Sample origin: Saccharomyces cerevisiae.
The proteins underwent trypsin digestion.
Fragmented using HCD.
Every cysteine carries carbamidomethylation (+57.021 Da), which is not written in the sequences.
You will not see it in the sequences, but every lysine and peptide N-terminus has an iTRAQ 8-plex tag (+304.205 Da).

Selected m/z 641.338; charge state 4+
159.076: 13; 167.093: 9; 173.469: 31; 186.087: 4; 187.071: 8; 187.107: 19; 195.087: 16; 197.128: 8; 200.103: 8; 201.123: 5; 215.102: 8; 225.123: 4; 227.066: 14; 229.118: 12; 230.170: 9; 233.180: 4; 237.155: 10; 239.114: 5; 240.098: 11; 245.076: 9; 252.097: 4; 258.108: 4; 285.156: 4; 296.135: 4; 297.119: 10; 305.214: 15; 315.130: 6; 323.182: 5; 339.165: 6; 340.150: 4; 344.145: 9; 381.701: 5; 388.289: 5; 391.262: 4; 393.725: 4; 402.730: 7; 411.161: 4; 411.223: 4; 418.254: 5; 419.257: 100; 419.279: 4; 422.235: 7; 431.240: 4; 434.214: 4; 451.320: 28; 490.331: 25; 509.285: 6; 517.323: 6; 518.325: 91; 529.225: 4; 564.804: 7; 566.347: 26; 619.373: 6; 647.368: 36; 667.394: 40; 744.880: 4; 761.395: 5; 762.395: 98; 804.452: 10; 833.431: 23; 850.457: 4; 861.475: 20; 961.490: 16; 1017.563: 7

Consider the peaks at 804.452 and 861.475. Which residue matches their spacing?
The step is 57.023; glycine (G) has residue mass 57.021 and matches it.

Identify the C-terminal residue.
K, that is, lysine.

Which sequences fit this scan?
- NVEDAQLDVEQGVGHTDK, 0.99

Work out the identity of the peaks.
- int DA-CO, 159.08
- int GH-CO, 167.09
- int QG, 186.09
- int DA, 187.07
- int DV-CO, 187.11
- int GH, 195.09
- int AQ, 200.10
- int VE-CO, 201.12
- int DV, 215.10
- int ED-H2O, 227.07
- int VE, 229.12
- int HT, 239.11
- int EQ-H2O, 240.10
- int ED, 245.08
- int EQ, 258.11
- int QGV, 285.16
- int GHT, 296.14
- whole tag, 305.21
- int DAQ, 315.13
- int VED, 344.15
- a(1), 391.26
- y(4)-H2O^2, 393.73
- y(4)^2, 402.73
- int GHTD, 411.16
- b(1), 419.26
- y(5)-H2O^2, 422.24
- y(5)^2, 431.24
- y(1), 451.32
- a(2), 490.33
- y(7)^2, 509.29
- b(2), 518.33
- y(8)-NH3^2, 564.80
- y(2), 566.35
- a(3), 619.37
- b(3), 647.37
- y(3), 667.39
- y(11)^2, 744.88
- b(4), 762.40
- y(4), 804.45
- b(5), 833.43
- y(5), 861.48
- b(6), 961.49
- y(7), 1017.56

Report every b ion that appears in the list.
b1, b2, b3, b4, b5 and b6.

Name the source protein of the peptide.
Protein SSO1 (SSO1, P32867), residues 234 to 251.

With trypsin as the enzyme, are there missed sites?
Zero missed sites.

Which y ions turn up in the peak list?
y1, y2, y3, y4, y5, y7 and y11.